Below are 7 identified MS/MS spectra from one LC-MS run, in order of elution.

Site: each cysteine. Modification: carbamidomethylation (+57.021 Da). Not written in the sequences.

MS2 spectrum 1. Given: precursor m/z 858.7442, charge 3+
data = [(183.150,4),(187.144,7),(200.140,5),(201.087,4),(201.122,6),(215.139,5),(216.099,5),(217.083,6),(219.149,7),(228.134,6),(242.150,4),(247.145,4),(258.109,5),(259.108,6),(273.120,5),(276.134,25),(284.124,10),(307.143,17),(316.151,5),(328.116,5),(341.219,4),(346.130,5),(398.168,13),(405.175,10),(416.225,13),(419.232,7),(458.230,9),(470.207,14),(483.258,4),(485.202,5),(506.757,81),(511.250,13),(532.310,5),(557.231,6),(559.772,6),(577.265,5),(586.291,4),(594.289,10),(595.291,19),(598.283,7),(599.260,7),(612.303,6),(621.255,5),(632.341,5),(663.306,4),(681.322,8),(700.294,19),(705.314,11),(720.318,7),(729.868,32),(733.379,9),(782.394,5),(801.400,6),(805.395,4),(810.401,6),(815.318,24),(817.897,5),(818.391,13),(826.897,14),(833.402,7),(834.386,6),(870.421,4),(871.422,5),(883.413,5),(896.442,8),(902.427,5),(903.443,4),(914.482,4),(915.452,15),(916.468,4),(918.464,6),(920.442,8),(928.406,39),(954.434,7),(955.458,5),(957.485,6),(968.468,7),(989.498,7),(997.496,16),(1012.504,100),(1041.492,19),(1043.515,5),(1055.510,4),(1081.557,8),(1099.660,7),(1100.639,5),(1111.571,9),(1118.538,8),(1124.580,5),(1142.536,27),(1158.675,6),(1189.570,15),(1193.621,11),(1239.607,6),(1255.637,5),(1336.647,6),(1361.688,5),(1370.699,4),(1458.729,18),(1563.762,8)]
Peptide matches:
* FQESEVLSPGENLTILDTEYCK isolated at M+2 | near certain
Peak assignments:
* 259.108 = b(2)-NH3
* 276.134 = b(2)
* 284.124 = int. PGE
* 307.143 = y(2)
* 316.151 = int. SEV
* 398.168 = int. PGEN
* 405.175 = b(3)
* 470.207 = y(3)
* 511.250 = int. PGENL
* 599.260 = y(4)
* 621.255 = b(5)
* 700.294 = y(5)
* 720.318 = b(6)
* 815.318 = y(6)
* 817.897 = y(14)-H2O 2+
* 818.391 = y(14)-NH3 2+
* 826.897 = y(14) 2+
* 833.402 = b(7)
* 870.421 = y(15) 2+
* 902.427 = b(8)-H2O
* 920.442 = b(8)
* 928.406 = y(7)
* 1041.492 = y(8)
* 1142.536 = y(9)
* 1255.637 = y(10)

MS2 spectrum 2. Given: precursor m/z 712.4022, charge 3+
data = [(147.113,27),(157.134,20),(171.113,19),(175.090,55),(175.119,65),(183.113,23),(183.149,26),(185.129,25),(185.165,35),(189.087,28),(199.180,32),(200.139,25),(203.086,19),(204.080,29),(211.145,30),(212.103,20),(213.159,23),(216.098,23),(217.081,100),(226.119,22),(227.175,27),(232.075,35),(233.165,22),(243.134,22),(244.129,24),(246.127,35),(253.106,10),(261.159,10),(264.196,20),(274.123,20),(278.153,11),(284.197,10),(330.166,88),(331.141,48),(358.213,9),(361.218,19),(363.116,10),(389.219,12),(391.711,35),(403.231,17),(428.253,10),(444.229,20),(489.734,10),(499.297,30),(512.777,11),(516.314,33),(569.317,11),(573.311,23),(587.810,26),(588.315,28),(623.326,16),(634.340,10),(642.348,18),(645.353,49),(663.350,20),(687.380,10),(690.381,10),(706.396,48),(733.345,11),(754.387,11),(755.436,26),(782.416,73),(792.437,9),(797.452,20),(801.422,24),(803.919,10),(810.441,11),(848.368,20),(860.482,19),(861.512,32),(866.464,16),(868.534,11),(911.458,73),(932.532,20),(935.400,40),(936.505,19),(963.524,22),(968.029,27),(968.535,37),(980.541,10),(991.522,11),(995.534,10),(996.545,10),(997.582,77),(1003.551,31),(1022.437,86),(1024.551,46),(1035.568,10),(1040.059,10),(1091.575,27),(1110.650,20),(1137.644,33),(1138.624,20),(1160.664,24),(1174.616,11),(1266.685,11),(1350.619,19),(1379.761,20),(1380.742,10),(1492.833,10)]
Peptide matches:
* KASQQVLLELLEHELVER isolated at M+1 | near certain
Protein match: Serine/threonine-protein phosphatase 4 regulatory subunit 1 (NEMVEDRAFT_v1g117911, A7SGX4) | Residues: 120-137 | Protein's organism: Nematostella vectensis
Peak assignments:
* 175.119 = y(1)
* 183.113 = b(2)-NH3
* 200.139 = b(2)
* 391.711 = y(6) 2+
* 403.231 = y(3)
* 499.297 = b(9) 2+
* 512.777 = y(8) 2+
* 516.314 = y(4)
* 569.317 = y(9) 2+
* 642.348 = b(6)
* 645.353 = y(5)
* 690.381 = y(11) 2+
* 706.396 = prec-NH3 3+
* 755.436 = b(7)
* 782.416 = y(6)
* 801.422 = b(14)-NH3 2+
* 860.482 = y(14) 2+
* 868.534 = b(8)
* 911.458 = y(7)
* 968.029 = y(16) 2+
* 968.535 = y(16) 2+ isotope
* 980.541 = b(17) 2+
* 997.582 = b(9)
* 1003.551 = y(17) 2+
* 1024.551 = y(8)
* 1110.650 = b(10)
* 1137.644 = y(9)
* 1266.685 = y(10)
* 1379.761 = y(11)
* 1492.833 = y(12)

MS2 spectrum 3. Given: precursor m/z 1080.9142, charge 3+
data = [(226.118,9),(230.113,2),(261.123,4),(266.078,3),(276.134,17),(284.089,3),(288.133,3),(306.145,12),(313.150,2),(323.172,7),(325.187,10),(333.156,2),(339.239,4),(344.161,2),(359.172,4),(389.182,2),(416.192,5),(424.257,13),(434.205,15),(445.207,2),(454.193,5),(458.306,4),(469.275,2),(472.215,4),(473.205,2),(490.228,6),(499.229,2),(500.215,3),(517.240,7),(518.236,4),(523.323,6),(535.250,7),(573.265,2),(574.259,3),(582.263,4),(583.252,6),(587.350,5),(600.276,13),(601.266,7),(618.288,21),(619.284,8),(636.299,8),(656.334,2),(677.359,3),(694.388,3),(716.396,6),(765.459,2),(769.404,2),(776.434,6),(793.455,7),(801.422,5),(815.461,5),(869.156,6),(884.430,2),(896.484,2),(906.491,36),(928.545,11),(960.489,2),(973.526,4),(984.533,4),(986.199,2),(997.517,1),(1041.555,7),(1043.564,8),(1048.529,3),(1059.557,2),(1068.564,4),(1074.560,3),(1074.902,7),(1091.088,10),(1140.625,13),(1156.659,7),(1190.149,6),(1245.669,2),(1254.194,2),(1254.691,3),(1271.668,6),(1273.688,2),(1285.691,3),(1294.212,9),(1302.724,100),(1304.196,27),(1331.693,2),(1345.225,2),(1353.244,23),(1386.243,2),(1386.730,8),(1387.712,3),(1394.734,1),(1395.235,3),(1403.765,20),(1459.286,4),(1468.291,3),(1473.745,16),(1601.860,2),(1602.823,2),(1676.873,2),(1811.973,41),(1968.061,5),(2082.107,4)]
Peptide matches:
* TGFQTTPQVVVNGVPLKSDDIDIVEEAVIR isolated at M+1 | near certain
Protein match: Uncharacterized protein (NEMVEDRAFT_v1g135950, A7SWX7) | Residues: 598-627 | Protein's organism: Nematostella vectensis
Peak assignments:
* 226.118 = int. PQ
* 230.113 = int. QT
* 276.134 = int. FQ
* 288.133 = b(3)-H2O
* 306.145 = b(3)
* 325.187 = int. PQV
* 333.156 = int. GFQ
* 339.239 = int. PLK
* 416.192 = b(4)-H2O
* 424.257 = int. PQVV
* 434.205 = b(4)
* 458.306 = y(4)
* 517.240 = b(5)-H2O
* 523.323 = int. PQVVV
* 535.250 = b(5)
* 587.350 = y(5)
* 618.288 = b(6)-H2O
* 636.299 = b(6)
* 716.396 = y(6)
* 801.422 = y(14) 2+
* 815.461 = y(7)
* 906.491 = y(16) 2+
* 928.545 = y(8)
* 960.489 = b(9)
* 984.533 = y(18) 2+
* 1041.555 = y(19) 2+
* 1043.564 = y(9)
* 1059.557 = b(10)
* 1074.560 = prec-H2O 3+
* 1074.902 = prec-NH3 3+
* 1091.088 = y(20) 2+
* 1140.625 = y(21) 2+
* 1156.659 = y(10)
* 1190.149 = y(22) 2+
* 1245.669 = y(23)-NH3 2+
* 1254.194 = y(23) 2+
* 1254.691 = y(23) 2+ isotope
* 1271.668 = y(11)
* 1294.212 = y(24)-NH3 2+
* 1302.724 = y(24) 2+
* 1353.244 = y(25) 2+
* 1395.235 = y(26)-NH3 2+
* 1403.765 = y(26) 2+
* 1459.286 = y(27)-NH3 2+
* 1473.745 = y(13)
* 1601.860 = y(14)
* 1811.973 = y(16)
* 1968.061 = y(18)
* 2082.107 = y(19)

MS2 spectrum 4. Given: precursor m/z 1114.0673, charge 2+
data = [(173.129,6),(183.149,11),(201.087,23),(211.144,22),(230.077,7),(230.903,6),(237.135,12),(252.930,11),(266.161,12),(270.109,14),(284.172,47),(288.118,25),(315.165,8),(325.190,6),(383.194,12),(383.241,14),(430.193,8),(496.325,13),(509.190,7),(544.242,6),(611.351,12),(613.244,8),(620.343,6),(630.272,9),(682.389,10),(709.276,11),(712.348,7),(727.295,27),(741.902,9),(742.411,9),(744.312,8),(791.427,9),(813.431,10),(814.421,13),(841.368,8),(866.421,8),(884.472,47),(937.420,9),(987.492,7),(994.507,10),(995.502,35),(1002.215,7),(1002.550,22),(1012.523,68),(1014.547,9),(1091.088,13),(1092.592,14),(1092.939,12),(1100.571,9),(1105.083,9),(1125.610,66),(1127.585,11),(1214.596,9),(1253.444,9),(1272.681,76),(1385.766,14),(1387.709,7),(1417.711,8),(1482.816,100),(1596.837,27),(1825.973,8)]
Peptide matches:
* AESLNDNPIFIQAMADIVHK isolated at M+1 | near certain
Protein match: Ferrochelatase (NEMVEDRAFT_v1g186132, A7S629) | Residues: 352-371 | Protein's organism: Nematostella vectensis
Peak assignments:
* 183.149 = int. PI-CO
* 201.087 = b(2)
* 211.144 = int. PI
* 230.077 = int. ND
* 237.135 = int. VH
* 266.161 = y(2)-H2O
* 270.109 = b(3)-H2O
* 284.172 = y(2)
* 288.118 = b(3)
* 315.165 = int. SLN
* 325.190 = int. NPI
* 383.194 = b(4)-H2O
* 383.241 = y(3)
* 430.193 = int. SLND
* 496.325 = y(4)
* 611.351 = y(5)
* 613.244 = b(6)-NH3
* 630.272 = b(6)
* 682.389 = y(6)
* 727.295 = b(7)-NH3
* 741.902 = y(13) 2+
* 744.312 = b(7)
* 813.431 = y(7)
* 841.368 = b(8)
* 884.472 = y(8)
* 937.420 = b(9)-NH3
* 994.507 = y(9)-H2O
* 995.502 = y(9)-NH3
* 1012.523 = y(9)
* 1125.610 = y(10)
* 1214.596 = b(11)
* 1272.681 = y(11)
* 1385.766 = y(12)
* 1482.816 = y(13)
* 1596.837 = y(14)

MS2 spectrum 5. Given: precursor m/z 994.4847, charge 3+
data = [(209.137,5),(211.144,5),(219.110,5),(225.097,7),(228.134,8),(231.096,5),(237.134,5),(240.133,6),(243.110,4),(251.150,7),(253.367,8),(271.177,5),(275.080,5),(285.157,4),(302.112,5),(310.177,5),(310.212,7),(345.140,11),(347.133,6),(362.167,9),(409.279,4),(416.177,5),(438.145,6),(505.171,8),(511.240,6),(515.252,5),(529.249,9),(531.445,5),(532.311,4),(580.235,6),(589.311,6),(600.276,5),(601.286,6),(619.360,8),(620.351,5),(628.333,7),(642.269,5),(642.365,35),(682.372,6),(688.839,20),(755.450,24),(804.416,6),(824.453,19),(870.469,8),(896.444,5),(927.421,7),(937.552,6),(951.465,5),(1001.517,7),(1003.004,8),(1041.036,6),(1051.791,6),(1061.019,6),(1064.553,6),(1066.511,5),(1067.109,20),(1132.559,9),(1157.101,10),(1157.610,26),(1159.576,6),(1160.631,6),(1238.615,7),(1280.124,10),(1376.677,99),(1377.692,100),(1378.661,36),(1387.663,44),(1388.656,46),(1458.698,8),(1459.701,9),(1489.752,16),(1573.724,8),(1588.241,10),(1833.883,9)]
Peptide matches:
* TENCYPLVVASDAAIPFMMDIPGKGQR isolated at M+1 | very likely
Protein match: Gamma-glutamylcyclotransferase family protein (NEMVEDRAFT_v1g247277, A7STA6) | Residues: 39-65 | Protein's organism: Nematostella vectensis
Peak assignments:
* 231.096 = b(2)
* 310.212 = int. PLV
* 345.140 = b(3)
* 409.279 = int. PLVV
* 438.145 = int. NCY
* 505.171 = b(4)
* 642.365 = y(6)
* 688.839 = y(12) 2+
* 755.450 = y(7)
* 870.469 = y(8)
* 1001.517 = y(9)
* 1132.559 = y(10)
* 1157.101 = y(22) 2+
* 1157.610 = y(22) 2+ isotope
* 1238.615 = y(23) 2+
* 1376.677 = y(12)
* 1377.692 = y(12) isotope
* 1489.752 = y(13)
* 1833.883 = y(17)

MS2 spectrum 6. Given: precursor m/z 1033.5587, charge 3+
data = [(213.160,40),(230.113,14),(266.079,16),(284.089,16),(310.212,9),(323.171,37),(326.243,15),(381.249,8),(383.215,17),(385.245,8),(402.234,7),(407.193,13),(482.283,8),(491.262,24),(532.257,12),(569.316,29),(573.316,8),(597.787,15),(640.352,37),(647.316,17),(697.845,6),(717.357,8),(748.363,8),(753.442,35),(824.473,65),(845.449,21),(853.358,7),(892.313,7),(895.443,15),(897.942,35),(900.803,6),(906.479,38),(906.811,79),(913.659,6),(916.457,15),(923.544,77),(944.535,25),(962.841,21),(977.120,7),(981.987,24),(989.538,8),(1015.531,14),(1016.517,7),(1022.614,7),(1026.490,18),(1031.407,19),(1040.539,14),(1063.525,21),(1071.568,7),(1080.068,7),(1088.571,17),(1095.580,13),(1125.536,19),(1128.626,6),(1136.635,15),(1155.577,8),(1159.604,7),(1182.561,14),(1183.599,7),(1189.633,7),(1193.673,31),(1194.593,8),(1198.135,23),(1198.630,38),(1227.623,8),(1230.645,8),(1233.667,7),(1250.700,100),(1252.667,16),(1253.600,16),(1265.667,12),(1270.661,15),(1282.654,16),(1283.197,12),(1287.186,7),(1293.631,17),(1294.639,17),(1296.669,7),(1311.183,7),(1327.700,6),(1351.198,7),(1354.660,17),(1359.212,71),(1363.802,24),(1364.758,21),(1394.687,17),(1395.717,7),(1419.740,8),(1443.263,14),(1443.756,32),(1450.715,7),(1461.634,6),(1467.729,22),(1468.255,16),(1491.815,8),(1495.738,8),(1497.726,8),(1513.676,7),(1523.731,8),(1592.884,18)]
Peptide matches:
* IVPAPGPAPEAQFMVTQIGGNVVALASVAHR isolated at M+1 | very likely
Protein match: Tudor domain-containing protein (NEMVEDRAFT_v1g248415, A7T0X8) | Residues: 521-551 | Protein's organism: Nematostella vectensis
Peak assignments:
* 213.160 = b(2)
* 310.212 = b(3)
* 323.171 = int. PAPG
* 381.249 = b(4)
* 383.215 = y(3)
* 482.283 = y(4)
* 491.262 = int. PAPGPA
* 569.316 = y(5)
* 640.352 = y(6)
* 753.442 = y(7)
* 824.473 = y(8)
* 923.544 = y(9)
* 1022.614 = y(10)
* 1189.633 = y(23)-NH3 2+
* 1193.673 = y(12)
* 1198.135 = y(23) 2+
* 1198.630 = y(23) 2+ isotope
* 1233.667 = y(24) 2+
* 1250.700 = y(13)
* 1359.212 = y(27) 2+
* 1443.263 = y(29) 2+
* 1443.756 = y(29) 2+ isotope
* 1592.884 = y(16)

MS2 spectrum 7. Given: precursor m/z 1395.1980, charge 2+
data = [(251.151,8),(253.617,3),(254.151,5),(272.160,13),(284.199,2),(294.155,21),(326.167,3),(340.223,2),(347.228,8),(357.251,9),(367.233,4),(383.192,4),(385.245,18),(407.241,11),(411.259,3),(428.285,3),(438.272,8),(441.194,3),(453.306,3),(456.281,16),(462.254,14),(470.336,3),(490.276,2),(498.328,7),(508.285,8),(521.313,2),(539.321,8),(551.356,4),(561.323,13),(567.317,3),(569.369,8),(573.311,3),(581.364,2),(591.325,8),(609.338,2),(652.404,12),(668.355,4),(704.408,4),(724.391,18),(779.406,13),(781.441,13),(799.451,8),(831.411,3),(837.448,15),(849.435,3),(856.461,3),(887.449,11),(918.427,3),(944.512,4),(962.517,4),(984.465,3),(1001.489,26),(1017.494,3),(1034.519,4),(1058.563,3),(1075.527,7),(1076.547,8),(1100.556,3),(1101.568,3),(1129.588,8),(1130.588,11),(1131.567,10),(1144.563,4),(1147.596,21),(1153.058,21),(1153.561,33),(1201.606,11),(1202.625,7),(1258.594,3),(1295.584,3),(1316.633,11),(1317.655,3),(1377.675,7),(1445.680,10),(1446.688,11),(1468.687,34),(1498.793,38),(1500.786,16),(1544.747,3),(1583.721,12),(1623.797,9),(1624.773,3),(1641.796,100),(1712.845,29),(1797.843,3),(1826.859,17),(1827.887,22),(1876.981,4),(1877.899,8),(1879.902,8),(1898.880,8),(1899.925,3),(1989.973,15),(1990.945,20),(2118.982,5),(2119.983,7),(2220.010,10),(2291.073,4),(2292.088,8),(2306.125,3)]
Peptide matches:
* LTGLLATEYNAPVEDTVNYYVDSLK isolated at M+1 | near certain
Peak assignments:
* 254.151 = b(3)-H2O
* 272.160 = b(3)
* 284.199 = int. GLL
* 347.228 = y(3)
* 357.251 = a(4)
* 367.233 = b(4)-H2O
* 385.245 = b(4)
* 441.194 = int. PVED
* 462.254 = y(4)
* 470.336 = a(5)
* 498.328 = b(5)
* 551.356 = b(6)-H2O
* 561.323 = y(5)
* 569.369 = b(6)
* 652.404 = b(7)-H2O
* 724.391 = y(6)
* 781.441 = b(8)-H2O
* 799.451 = b(8)
* 887.449 = y(7)
* 944.512 = b(9)-H2O
* 962.517 = b(9)
* 984.465 = y(8)-NH3
* 1001.489 = y(8)
* 1058.563 = b(10)-H2O
* 1076.547 = b(10)
* 1100.556 = y(9)
* 1101.568 = y(9) isotope
* 1129.588 = b(11)-H2O
* 1130.588 = b(11)-H2O isotope
* 1147.596 = b(11)
* 1201.606 = y(10)
* 1316.633 = y(11)
* 1445.680 = y(12)
* 1446.688 = y(12) isotope
* 1544.747 = y(13)
* 1623.797 = y(14)-H2O
* 1624.773 = y(14)-NH3
* 1641.796 = y(14)
* 1712.845 = y(15)
* 1826.859 = y(16)
* 2118.982 = y(18)
* 2119.983 = y(18) isotope
* 2220.010 = y(19)
* 2291.073 = y(20)
* 2292.088 = y(20) isotope

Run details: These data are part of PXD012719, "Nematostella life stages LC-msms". Source species: Nematostella vectensis. The proteins underwent trypsin digestion. Instrument: Q Exactive (fragmentation by HCD).